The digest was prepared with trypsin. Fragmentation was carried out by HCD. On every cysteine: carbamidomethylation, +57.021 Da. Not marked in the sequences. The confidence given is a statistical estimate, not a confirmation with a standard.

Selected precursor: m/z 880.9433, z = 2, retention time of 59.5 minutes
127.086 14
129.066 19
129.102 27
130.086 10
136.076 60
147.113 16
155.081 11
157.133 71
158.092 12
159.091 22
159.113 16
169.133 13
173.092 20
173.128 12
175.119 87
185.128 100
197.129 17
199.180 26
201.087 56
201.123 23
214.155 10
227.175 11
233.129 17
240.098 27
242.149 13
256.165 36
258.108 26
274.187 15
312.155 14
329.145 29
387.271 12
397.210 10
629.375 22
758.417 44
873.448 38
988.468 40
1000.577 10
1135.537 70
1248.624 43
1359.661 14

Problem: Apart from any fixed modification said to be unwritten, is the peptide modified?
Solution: No modifications to list.

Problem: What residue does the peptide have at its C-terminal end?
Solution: Arginine (R).

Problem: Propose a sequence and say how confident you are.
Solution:
  ALAEQLFDDENQLVR	99%

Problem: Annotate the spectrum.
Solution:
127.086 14 ?
129.066 19 ?
129.102 27 ?
130.086 10 ?
136.076 60 ?
147.113 16 ?
155.081 11 ?
157.133 71 a2
158.092 12 y1-NH3
159.091 22 ?
159.113 16 ?
169.133 13 ?
173.092 20 internal-AE-CO
173.128 12 ?
175.119 87 y1
185.128 100 b2
197.129 17 ?
199.180 26 ?
201.087 56 internal-AE
201.123 23 ?
214.155 10 internal-QL-CO
227.175 11 ?
233.129 17 ?
240.098 27 internal-EQ-H2O
242.149 13 internal-QL
256.165 36 b3
258.108 26 internal-EQ
274.187 15 y2
312.155 14 ?
329.145 29 internal-AEQ
387.271 12 y3
397.210 10 ?
629.375 22 y5
758.417 44 y6
873.448 38 y7
988.468 40 y8
1000.577 10 ?
1135.537 70 y9
1248.624 43 y10
1359.661 14 y11-NH3